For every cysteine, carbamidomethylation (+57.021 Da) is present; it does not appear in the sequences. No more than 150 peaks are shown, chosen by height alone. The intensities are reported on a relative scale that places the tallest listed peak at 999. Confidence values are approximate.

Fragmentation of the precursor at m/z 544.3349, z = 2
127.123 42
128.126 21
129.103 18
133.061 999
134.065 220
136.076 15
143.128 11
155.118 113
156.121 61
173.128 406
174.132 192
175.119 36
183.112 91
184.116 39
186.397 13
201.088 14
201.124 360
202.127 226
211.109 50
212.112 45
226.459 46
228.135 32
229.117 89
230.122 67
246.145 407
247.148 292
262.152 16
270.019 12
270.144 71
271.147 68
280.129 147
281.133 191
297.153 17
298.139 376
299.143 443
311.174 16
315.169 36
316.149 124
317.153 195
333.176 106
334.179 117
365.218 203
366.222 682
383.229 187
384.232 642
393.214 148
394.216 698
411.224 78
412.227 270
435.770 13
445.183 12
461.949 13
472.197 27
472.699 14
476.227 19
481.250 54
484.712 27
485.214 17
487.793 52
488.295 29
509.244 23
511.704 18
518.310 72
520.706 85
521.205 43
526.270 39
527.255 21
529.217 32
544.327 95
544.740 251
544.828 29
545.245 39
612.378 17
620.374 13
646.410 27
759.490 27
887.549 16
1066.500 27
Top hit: ISQLKPVFR (highly likely, 85%)
Calculated mass: 1086.6550 Da; Mass error: +0.3 ppm; Matched intensity: 11%; Neutral mass: 1086.655 Da; Order taken from the database: P6-F8
Identified fragments: 175.119 y1 +R | 518.310 y4 +PVF | 646.410 y5 +K | 759.490 y6 +L | 887.549 y7 +Q | 487.793 y8 2+ +S | 201.124 b2 +IS | 183.112 b2-H2O | 311.174 b3-H2O | 173.128 a2 | 488.295 y8 2+ isotope

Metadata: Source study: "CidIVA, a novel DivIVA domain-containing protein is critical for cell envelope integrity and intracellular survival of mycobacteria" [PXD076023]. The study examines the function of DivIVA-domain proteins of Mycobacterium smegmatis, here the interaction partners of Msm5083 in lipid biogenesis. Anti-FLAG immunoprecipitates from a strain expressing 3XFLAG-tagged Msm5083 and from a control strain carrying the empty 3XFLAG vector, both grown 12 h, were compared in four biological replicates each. Experimental condition: organism: Mycobacterium smegmatis; material: cell lysate immunoprecipitate; treatment: anti-FLAG pull-down; time: 12 h growth. The protease used was trypsin. Fragmentation by HCD; spectra measured on orbitrap.